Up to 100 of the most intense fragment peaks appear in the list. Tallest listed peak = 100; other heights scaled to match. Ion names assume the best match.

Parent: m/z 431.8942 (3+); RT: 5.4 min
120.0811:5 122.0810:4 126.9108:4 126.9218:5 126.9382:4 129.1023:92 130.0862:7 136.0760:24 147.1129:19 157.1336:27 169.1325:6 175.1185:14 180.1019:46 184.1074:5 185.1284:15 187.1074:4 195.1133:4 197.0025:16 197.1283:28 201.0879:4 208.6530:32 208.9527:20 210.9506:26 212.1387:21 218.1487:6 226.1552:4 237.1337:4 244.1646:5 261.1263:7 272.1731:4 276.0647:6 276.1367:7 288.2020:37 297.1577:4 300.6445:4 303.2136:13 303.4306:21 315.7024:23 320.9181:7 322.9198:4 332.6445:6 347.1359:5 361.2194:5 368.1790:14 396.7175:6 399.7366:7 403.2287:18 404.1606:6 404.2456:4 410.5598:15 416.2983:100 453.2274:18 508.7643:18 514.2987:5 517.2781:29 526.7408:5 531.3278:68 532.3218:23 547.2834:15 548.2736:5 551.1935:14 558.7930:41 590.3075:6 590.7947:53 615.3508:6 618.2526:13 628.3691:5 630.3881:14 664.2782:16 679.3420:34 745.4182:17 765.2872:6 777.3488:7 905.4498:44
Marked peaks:
* 905.4498 = y7
* 517.2781 = y8++
* 197.1283 = b2-CH4SO
* 315.7024 = b5++
* 508.7643 = y8-NH3++
* 453.2274 = y7++
* 745.4182 = b6
* 664.2782 = y5
* 410.5598 = parent-CH4SO+++
* 630.3881 = b5
* 175.1185 = y1
* 777.3488 = y6
* 261.1263 = b2
* 332.6445 = y5++
* 195.1133 = b3++
Likeliest peptide: M(ox)LKKLDNEMR, 98%
PTMs: oxidation on M1 | Intensity explained: 21% | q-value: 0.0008 | Protein match: COP9 signalosome complex subunit 3 (cops3, A0A2B4S8U2) | Organism: Stylophora pistillata | Stretches of unproven order: M1-L2, N7-M9

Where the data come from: In terms of species, the sample is from Stylophora pistillata. The sample: material: whole body tissue; treatment: seawater pCO2 ~940 ppm; time: 62 days; medium: seawater at 28 C; method: Q Exactive HF, label-free. Digested with trypsin. Precursors were fragmented using HCD.